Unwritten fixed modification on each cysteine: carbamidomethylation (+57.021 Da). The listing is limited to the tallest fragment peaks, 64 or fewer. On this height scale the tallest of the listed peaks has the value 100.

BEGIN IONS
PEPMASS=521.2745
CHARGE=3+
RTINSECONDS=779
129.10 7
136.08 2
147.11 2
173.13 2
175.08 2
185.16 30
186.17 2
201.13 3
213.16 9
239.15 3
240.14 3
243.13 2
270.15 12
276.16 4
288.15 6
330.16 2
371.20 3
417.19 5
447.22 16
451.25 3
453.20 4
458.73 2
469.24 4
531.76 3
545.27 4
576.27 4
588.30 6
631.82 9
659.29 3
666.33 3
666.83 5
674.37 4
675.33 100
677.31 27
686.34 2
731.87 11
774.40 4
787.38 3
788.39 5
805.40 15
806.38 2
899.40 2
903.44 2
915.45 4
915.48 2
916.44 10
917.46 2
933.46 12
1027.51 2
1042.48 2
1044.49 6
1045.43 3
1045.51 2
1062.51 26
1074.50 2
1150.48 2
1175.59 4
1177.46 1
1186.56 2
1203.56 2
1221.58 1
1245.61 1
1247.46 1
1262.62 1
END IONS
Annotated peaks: 129.10: y1-H2O, 147.11: y1, 185.16: a2, 213.16: b2, 243.13: IE internal, 276.16: y2, 288.15: ISS internal, 417.19: SSIE internal, 447.22: y4, 458.73: y8-NH3(2+), 531.76: y9(2+), 576.27: y5, 588.30: y10(2+), 631.82: y11(2+), 659.29: y6-H2O, 666.33: y12-H2O(2+), 666.83: y12-NH3(2+), 675.33: y12(2+), 677.31: y6, 731.87: y13(2+), 788.39: y7-NH3, 805.40: y7, 915.45: y8-H2O, 916.44: y8-NH3, 933.46: y8, 1044.49: y9-H2O, 1062.51: y9, 1175.59: y10, 1245.61: y11-NH3, 1262.62: y11
Sequence: VISSIEQKTEGNEK
Estimated confidence: 0.99
Mods: none
Theoretical neutral mass: 1560.7995 Da
Precursor error: +1.4 ppm
Share of listed intensity explained: 78%
Backbone bonds with an ion: 12 of 13
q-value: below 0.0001
Neutral mass: 1560.802 Da
Residues whose order the peaks leave open: G11-N12

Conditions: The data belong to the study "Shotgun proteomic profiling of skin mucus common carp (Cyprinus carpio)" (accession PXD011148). Source organism: Cyprinus carpio. Mucus solubilized in urea/thiourea/CHAPS lysis buffer, sonicated; 1D SDS-PAGE, silver staining, in-gel trypsin digestion; nano-LC on a 25 cm PepMap C18 column, TripleTOF 5600+ with IDA library runs and SWATH quantification. Conditions of this sample: material: skin mucus; treatment: non-exposed control; group: non-exposed control. enzyme=trypsin. MS/MS acquired on TripleTOF 5600.